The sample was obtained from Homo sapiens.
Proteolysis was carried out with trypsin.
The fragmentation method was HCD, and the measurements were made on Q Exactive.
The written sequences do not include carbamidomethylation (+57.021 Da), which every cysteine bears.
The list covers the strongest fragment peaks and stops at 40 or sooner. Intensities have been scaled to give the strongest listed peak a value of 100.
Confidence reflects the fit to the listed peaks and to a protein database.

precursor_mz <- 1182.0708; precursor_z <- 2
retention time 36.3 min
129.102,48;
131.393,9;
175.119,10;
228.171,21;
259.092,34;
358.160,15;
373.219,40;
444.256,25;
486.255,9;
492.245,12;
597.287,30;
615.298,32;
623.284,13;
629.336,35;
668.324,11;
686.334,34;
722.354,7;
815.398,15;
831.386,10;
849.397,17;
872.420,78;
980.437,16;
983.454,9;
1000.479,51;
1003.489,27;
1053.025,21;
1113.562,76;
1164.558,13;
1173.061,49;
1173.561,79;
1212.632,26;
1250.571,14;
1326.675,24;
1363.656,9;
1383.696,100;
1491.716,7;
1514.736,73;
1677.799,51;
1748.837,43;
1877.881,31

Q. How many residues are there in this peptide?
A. Residue count: 22.

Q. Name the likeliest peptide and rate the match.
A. EEVKEAYMGNVLQGGEGQAPTR - confident

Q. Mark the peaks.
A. 1383.70: y14, 1173.56: prec-NH3^2, 872.42: y9, 1113.56: y11, 1514.74: y15, 1677.80: y16, 1000.48: y10, 1173.06: prec-H2O^2, 1748.84: y17, 373.22: y3, 629.34: y6, 686.33: b6, 259.09: b2, 615.30: b5, 1877.88: y18, 597.29: b5-H2O, 1003.49: y19^2, 1212.63: y12, 444.26: y4, 1326.68: y13, 1053.03: y20^2, 228.17: int VK, 849.40: b7, 980.44: b8, 815.40: y8, 358.16: b3, 1250.57: b11, 492.25: int KEAY, 668.32: b6-H2O, 175.12: y1, 831.39: b7-H2O, 983.45: y10-NH3, 486.26: b4, 1363.66: b12, 1491.72: b13

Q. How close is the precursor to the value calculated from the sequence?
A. Calc. m/z 1182.0684, error +2.0 ppm.

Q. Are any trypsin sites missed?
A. Number missed: 1, directly after K4.